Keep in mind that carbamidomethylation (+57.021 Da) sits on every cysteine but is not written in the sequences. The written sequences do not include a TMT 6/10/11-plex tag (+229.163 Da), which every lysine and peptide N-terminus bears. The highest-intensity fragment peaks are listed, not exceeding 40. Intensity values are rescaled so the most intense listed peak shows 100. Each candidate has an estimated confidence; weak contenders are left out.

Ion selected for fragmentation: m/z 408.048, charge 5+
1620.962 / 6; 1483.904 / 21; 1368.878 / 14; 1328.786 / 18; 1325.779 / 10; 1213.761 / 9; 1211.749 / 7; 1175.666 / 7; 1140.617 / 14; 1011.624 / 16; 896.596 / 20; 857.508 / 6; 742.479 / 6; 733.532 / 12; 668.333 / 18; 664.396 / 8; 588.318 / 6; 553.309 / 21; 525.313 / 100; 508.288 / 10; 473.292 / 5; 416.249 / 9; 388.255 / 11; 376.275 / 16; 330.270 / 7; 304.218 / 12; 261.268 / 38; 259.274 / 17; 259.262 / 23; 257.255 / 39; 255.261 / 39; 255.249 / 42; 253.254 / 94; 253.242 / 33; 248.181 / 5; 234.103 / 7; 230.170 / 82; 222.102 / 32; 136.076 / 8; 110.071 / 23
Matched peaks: y1 +K = 376.275, y2 +K = 733.532, y3 +Y = 896.596, y4 +D = 1011.624, y5 +K = 1368.878, y6 +D = 1483.904, y7 +H = 1620.962, b1 +W = 416.249, b2 +H = 553.309, b3 +D = 668.333, b5 +KD = 1140.617, a1 = 388.255, a2 = 525.313, internal-DKD = 588.318, imm. H = 110.071, imm. Y = 136.076, tag ion = 230.170
Interpretation: WHDKDYKK
P(correct): 99%
Other contenders: none
Modified residues: only the fixed ones
Chemical formula: C84[13C]16H154N18[15N]4O22
Share of listed intensity explained: 46%
Backbone bonds with an ion: 7 of 7
Protein: Small ribosomal subunit protein uS12 (MGAL_10B005683, A0A8B6DVT2)
Measured neutral mass: 2035.204 Da
Residues whose order the peaks leave open: none

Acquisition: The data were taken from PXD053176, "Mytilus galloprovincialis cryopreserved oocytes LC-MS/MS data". The sample was obtained from Mytilus galloprovincialis. The sample: material: oocytes; multiplexed conditions: seawater control, DMSO 1.5 M, ethylene glycol 1.5 M, each cryoprotectant with flash freezing or monitored slow freezing; fraction: 7. Proteins were digested with trypsin. Measurements were performed with LTQ Orbitrap Elite as the instrument.